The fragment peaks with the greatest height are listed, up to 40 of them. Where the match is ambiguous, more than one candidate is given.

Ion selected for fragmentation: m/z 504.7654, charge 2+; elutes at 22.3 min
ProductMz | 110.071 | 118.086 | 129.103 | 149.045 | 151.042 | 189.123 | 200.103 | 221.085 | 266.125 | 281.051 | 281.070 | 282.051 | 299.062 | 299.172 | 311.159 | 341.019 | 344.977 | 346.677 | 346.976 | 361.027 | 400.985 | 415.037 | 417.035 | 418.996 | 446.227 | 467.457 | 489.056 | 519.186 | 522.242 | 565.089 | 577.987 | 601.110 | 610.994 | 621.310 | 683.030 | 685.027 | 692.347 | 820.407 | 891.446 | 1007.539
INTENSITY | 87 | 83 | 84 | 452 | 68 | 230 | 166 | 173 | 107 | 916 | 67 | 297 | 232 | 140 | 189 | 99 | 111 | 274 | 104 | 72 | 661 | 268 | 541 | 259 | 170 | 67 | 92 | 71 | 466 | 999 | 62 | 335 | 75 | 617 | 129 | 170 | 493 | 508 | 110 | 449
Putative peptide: HQQQVAQAV, 0.99
Bonds covered: 6 of 8
Observed mass: 1007.516 Da
Order taken from the database: H1-Q2
Marked peaks: 110.071 -> immonium H, 118.086 -> y1, 189.123 -> y2, 266.125 -> b2, 299.172 -> y3-H2O, 311.159 -> b5(2+), 346.677 -> b6(2+), 446.227 -> b8(2+), 522.242 -> b4, 621.310 -> b5, 692.347 -> b6, 820.407 -> b7, 891.446 -> b8

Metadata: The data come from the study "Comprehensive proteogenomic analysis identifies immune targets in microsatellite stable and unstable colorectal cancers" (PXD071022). The sample is from Homo sapiens. Sample details: material: primary tumor tissue (colon); clinical group: colorectal adenocarcinoma; extract: HLA class I peptides (W6/32 immunoprecipitation). No protease was used to prepare these peptides. Instrument: Orbitrap Ascend.